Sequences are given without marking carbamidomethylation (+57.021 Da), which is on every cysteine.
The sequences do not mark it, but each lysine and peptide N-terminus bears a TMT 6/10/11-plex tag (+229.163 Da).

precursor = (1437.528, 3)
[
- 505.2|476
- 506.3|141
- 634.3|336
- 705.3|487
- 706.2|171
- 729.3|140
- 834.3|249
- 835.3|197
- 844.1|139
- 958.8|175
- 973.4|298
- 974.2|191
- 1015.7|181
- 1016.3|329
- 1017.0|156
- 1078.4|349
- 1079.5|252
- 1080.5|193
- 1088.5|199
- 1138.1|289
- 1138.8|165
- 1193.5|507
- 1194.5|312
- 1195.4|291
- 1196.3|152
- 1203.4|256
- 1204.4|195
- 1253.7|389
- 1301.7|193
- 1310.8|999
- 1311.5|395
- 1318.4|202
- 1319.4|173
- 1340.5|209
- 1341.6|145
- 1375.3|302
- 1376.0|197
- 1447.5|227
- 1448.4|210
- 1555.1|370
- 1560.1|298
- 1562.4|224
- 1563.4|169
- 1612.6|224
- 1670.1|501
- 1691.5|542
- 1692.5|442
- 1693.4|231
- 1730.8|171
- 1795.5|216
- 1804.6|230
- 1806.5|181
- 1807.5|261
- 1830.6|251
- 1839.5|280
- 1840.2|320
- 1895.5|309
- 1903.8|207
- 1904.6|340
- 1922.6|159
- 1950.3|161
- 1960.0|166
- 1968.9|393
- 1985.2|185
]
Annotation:
* 505.2 = y2 +EK
* 634.3 = y3 +E
* 705.3 = y4 +A
* 834.3 = y5 +E
* 1078.4 = y7 +DE
* 1193.5 = y8 +D
* 1340.5 = y9 +F
* 1016.3 = y15++
* 1138.1 = y17++ +DE
* 1310.8 = y20++ +DDD
* 1375.3 = y21++ +E
* 729.3 = b5
* 973.4 = b7 +DE
* 1088.5 = b8 +D
* 1203.4 = b9 +D
* 1318.4 = b10 +D
* 1447.5 = b11 +E
* 1562.4 = b12 +D
* 1691.5 = b13 +E
* 1806.5 = b14 +D
* 1839.5 = b30++
* 1903.8 = b31++ +E
* 506.3 = y2 iso1
* 706.2 = y4 iso1
* 974.2 = b7 iso1
* 1079.5 = y7 iso1
* 1194.5 = y8 iso1
* 1204.4 = b9 iso1
* 1319.4 = b10 iso1
* 1341.6 = y9 iso1
* 1448.4 = b11 iso1
* 1563.4 = b12 iso1
* 1692.5 = b13 iso1
Candidate peptides:
  LAADEDEDDDEDEDDDDEDDDDDDFDDEEAEEK 99%
Modified residues: only the fixed ones
Elemental formula: C163[13C]8H242N36[15N]2O92
Calculated monoisotopic mass: 4309.5635 Da
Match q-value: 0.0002
Observed mass: 4309.562 Da
Order taken from the database: L1-E5, D6-E7, D17-E18, D27-E28, E32-K33

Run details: Derived from Sus scrofa domesticus. The sample: material: lung tissue; tmt mix: control and hydrogen sulfide inhalation lung samples; fraction: fraction 4. Digestion enzyme: trypsin. For these measurements the instrument was Orbitrap Fusion Lumos and fragmentation was done by CID. Fragment tolerance: 0.5 m/z.